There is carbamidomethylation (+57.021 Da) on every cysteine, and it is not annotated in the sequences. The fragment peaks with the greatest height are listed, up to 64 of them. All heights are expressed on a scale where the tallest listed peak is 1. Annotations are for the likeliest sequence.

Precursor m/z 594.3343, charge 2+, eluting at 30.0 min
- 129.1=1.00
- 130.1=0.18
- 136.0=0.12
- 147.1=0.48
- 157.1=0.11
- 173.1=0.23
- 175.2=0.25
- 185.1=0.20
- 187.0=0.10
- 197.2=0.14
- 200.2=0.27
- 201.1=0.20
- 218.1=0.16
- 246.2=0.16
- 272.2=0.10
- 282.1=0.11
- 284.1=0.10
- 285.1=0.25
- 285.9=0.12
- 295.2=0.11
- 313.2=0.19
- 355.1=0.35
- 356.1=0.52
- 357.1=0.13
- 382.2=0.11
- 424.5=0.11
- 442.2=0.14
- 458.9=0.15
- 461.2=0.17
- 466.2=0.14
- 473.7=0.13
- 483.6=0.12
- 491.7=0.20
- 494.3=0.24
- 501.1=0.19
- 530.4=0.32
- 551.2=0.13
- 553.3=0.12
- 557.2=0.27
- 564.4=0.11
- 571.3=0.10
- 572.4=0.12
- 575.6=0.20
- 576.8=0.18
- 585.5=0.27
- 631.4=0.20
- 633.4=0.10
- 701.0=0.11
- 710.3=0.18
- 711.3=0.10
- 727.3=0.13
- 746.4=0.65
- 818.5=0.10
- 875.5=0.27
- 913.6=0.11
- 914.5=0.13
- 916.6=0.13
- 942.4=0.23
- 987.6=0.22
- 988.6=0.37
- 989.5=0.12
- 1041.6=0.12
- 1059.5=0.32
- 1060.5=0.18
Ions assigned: 129.1 -> y1-H2O, 147.1 -> y1, 200.2 -> b2, 246.2 -> y2, 295.2 -> b3-H2O, 313.2 -> b3, 442.2 -> b4, 461.2 -> y4, 530.4 -> y10++, 585.5 -> p-H2O++, 631.4 -> y6, 746.4 -> y7, 875.5 -> y8, 914.5 -> a9, 988.6 -> y9, 989.5 -> y9 13C, 1041.6 -> b10, 1059.5 -> y10, 1060.5 -> y10 13C
Top candidate: KALEDGLSQVK
Match confidence: very high
Modifications: none; Precursor mass error: -1.4 ppm; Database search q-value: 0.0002; From protein: GTPase Der (der, A0A7Y7QU53); Protein positions: 324-334; Neutral mass: 1186.654 Da

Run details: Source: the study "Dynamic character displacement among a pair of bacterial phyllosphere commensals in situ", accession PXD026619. Organisms in this study: Rhizobium sp. Leaf68 and Sphingomonas sp. Leaf257. Digestion of the proteins employed trypsin. Spectra from Orbitrap Fusion, fragmentation method HCD. MS2 resolution: low (0.5 m/z tolerance).